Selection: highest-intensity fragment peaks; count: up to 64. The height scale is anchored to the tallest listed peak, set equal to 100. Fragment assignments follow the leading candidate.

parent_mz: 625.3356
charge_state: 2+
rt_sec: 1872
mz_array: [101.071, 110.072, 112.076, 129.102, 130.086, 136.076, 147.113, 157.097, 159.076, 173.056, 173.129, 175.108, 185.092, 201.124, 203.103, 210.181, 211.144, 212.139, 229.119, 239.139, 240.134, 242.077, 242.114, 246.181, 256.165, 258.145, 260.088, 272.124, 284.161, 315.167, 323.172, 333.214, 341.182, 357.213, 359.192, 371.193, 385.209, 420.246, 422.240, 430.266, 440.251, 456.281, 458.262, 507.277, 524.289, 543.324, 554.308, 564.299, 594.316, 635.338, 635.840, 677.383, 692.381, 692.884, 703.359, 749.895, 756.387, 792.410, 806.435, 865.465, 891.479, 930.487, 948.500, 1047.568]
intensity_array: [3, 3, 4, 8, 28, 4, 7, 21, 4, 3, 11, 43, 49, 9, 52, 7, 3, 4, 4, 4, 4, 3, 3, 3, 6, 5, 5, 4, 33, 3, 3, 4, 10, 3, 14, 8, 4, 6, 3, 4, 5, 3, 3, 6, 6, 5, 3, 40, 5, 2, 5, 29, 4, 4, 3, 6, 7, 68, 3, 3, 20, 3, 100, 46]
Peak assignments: 948.500 y10, 792.410 y8, 203.103 b2, 185.092 b2-H2O, 1047.568 y11, 175.108 a2, 564.299 y6, 284.161 b3-H2O, 677.383 y7, 130.086 y1-NH3, 157.097 int VG, 891.479 y9, 359.192 b4, 173.129 int TV-CO, 341.182 b4-H2O, 201.124 int TV, 371.193 int VGVD, 129.102 y1-H2O, 147.113 y1, 507.277 y5, 256.165 int VGV, 524.289 y11++, 420.246 y4, 258.145 int TVG, 440.251 b5-H2O, 333.214 y3, 272.124 int GVD, 229.119 int DI, 430.266 a5, 240.134 int TVG-H2O, 385.209 int GVDI, 930.487 y10-H2O, 458.262 b5, 357.213 int TVGV, 246.181 y2
ID: TTVGVDIGSSSVK - 99%
Calculated monoisotopic mass: 1248.6561 Da
Matched intensity: 85%
Taxon: Cupriavidus necator
Observed mass: 1248.657 Da

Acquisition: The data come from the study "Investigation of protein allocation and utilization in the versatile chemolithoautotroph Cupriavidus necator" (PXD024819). Taxonomy: Cupriavidus necator H16. Conditions of this sample: strain: H16 (DSM 428); genome: GCA_000009285.2; material: whole cells; setting: chemostat steady state; medium: minimal medium, ammonium limitation (fructose carbon source); dilution rate: 0.25 per hour. For digestion, trypsin was used. The instrument in this experiment was Q Exactive HF; ions were fragmented by HCD.